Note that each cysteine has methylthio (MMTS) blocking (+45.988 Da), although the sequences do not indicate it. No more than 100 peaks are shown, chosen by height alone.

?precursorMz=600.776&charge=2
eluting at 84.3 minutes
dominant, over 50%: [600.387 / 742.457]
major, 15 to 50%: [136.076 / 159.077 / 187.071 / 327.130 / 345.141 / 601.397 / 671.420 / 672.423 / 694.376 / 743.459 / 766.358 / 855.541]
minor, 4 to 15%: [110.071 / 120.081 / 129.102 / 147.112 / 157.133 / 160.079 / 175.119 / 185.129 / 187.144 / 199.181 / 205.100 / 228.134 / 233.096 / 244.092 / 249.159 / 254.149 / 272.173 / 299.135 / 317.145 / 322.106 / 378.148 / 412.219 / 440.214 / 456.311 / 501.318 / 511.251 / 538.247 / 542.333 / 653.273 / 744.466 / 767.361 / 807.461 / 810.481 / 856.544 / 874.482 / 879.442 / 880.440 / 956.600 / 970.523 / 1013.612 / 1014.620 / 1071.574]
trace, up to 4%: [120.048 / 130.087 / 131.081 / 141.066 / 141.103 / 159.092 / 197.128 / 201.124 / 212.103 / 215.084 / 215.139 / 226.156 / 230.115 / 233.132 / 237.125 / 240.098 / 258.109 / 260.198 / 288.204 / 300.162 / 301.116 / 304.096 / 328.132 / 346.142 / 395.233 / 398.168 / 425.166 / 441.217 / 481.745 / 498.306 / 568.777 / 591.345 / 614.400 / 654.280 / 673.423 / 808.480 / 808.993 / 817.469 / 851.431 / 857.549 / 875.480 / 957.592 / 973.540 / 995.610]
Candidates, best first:
1. SSM[Oxidation]ILDICTR, probability 90%
PTMs: oxidation on M3
Calculated mass: 1199.5349 Da
Explained intensity: 10%
Bonds covered: 6 of 9
Protein: Complement C3 (C3, P01026)
Order not shown by the fragments: S1-M3, C8-T9
Fragment annotation: 175.12 (y1), 258.11 (b3-CH4SO), 304.10 (b3-H2O), 322.11 (b3), 425.17 (y3), 538.25 (y4), 568.78 (precursor-CH4SO^2), 653.27 (y5), 654.28 (y5+i), 766.36 (y6), 767.36 (y6+i), 879.44 (y7), 880.44 (y7+i)

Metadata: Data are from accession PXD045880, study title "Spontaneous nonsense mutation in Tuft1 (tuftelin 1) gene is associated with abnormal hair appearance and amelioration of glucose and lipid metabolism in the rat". Sample species: Rattus norvegicus. Sample conditions: strain: BXH6 recombinant inbred; material: liver; genotype: wild type. Enzyme: trypsin. Tandem mass spectra were obtained on Orbitrap Exploris 480 by means of HCD fragmentation.